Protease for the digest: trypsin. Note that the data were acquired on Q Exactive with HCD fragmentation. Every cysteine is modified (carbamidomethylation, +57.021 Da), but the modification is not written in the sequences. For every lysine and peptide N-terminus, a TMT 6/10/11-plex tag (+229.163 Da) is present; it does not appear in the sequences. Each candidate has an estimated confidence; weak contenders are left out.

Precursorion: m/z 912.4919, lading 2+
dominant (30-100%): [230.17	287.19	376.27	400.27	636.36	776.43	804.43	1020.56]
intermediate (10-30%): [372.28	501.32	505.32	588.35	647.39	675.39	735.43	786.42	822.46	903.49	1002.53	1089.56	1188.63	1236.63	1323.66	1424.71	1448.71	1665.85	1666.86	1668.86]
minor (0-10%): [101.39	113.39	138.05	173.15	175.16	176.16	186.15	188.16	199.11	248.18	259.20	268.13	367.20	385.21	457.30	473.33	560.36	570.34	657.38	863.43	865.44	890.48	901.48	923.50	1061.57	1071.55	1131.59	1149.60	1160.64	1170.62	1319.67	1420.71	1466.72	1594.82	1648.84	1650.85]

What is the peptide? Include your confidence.
1. GLTSSEPTSVMEK (confident, 99%)

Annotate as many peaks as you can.
ion	m/z
int(PT)	199.11
whole tag	230.17
a1	259.20
b1	287.19
a2	372.28
y1	376.27
int(PTSV)	385.21
b2	400.27
a3	473.33
b3	501.32
y2	505.32
a4	560.36
b4-H2O	570.34
b4	588.35
y3	636.36
a5	647.39
b5-H2O	657.38
b5	675.39
y4	735.43
a6	776.43
b6-H2O	786.42
b6	804.43
y5	822.46
b7	901.48
precursor-H2O^2+	903.49
y6	923.50
b8	1002.53
y7	1020.56
a9	1061.57
b9-H2O	1071.55
b9	1089.56
y8-H2O	1131.59
y8	1149.60
a10	1160.64
b10-H2O	1170.62
b10	1188.63
y9	1236.63
b11	1319.67
y10	1323.66
a12	1420.71
y11	1424.71
b12	1448.71

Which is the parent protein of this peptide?
Collagen alpha-1(XII) chain (Col12a1, Q60847), residues 409 to 421.